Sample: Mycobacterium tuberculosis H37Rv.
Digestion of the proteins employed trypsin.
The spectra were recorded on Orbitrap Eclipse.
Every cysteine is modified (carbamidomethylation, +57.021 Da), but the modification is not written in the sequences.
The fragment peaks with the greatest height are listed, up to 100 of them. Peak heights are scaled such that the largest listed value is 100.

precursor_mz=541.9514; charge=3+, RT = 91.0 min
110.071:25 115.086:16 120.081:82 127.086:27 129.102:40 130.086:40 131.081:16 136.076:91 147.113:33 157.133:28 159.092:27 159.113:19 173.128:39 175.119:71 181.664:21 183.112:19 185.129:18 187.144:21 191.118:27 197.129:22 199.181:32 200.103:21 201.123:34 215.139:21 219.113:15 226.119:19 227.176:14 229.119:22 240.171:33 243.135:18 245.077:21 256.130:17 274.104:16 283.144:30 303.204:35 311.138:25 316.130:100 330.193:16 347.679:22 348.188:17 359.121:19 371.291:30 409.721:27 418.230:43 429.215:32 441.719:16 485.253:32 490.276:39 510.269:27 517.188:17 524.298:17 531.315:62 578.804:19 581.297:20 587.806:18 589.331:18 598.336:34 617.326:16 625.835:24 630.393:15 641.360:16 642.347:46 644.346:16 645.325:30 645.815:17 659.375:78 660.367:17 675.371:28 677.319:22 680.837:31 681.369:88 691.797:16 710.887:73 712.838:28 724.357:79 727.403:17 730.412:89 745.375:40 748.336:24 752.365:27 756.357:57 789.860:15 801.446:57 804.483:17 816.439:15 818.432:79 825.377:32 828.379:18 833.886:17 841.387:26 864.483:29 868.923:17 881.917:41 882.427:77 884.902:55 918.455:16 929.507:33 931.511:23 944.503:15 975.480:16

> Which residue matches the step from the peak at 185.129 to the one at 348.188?
The residue matching the gap of 163.059 is tyrosine (Y), residue mass 163.063.

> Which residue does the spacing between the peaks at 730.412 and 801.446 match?
Delta = 71.034; match: alanine (A) (residue mass 71.037).

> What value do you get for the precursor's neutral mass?
Neutral mass: 1622.832 Da; formula: (m/z − 1.00728) × 3.

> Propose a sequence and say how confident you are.
LAYFAEGAAAQLDGVK (confidence 99%)

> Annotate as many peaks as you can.
| m/z | ion |
|---|---|
| 147.113 | y1 |
| 303.204 | y3 |
| 418.230 | y4 |
| 531.315 | y5 |
| 659.375 | y6 |
| 330.193 | y6^2+ |
| 730.412 | y7 |
| 801.446 | y8 |
| 929.507 | y10 |
| 185.129 | b2 |
| 348.188 | b3 |
| 752.365 | b7 |
| 129.102 | y1-H2O |
| 130.086 | y1-NH3 |
| 641.360 | y6-H2O |
| 642.347 | y6-NH3 |
| 157.133 | a2 |
| 200.103 | internal GAA |
| 120.081 | F immonium |
| 136.076 | Y immonium |
Likely interfering peptide: ISADENLHM[Oxidation]IFYR [z=3] - y1 175.119, b2 201.123, y3 485.253, y4 598.336, y5 745.375, y6 882.427